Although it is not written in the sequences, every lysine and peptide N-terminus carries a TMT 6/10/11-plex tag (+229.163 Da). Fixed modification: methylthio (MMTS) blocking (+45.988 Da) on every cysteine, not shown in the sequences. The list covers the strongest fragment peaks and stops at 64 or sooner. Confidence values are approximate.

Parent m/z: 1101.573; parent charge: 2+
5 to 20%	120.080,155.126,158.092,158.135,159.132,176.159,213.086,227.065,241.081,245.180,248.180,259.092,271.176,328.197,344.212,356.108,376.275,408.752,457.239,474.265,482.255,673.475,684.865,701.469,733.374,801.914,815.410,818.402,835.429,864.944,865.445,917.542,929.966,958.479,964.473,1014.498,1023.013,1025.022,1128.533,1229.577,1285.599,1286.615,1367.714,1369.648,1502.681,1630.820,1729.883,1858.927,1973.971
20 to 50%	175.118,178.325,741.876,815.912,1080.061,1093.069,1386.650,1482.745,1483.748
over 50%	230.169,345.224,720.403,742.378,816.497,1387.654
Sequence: NKDTGTYEDFVEGLR
Estimated probability: 99%
PTMs: only the fixed ones
Calculated mass: 2201.1370 Da
Matched intensity: 59%
Bonds covered: 11 of 14
Organism: Mus musculus
Observed mass: 2201.131 Da
Assigned peaks:
175.118  y1
345.224  y3
474.265  y4
720.403  y6
835.429  y7
964.473  y8
1285.599  y11
1386.650  y12
1858.927  y14
929.966  y14^2
344.212  b1
701.469  b2
816.497  b3
917.542  b4
1367.714  b8
1482.745  b9
741.876  b9^2
815.410  b10^2
864.944  b11^2
158.092  y1-17
271.176  y2-17
328.197  y3-17
457.239  y4-17
818.402  y7-17
673.475  a2
1093.069  precursor-17^2
120.080  imm(F)
230.169  whole tag
742.378  b9^2+i

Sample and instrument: Source species: Mus musculus. Experimental condition: strain: C57BL/6J; material: quadriceps muscle; extract: TiO2 phosphopeptide enrichment (acetyl-lysine flow-through); sex: female; mixed groups: young, aged, aged + Corylin, pooled reference. The digest was prepared with trypsin. Data were collected on Orbitrap Fusion Lumos.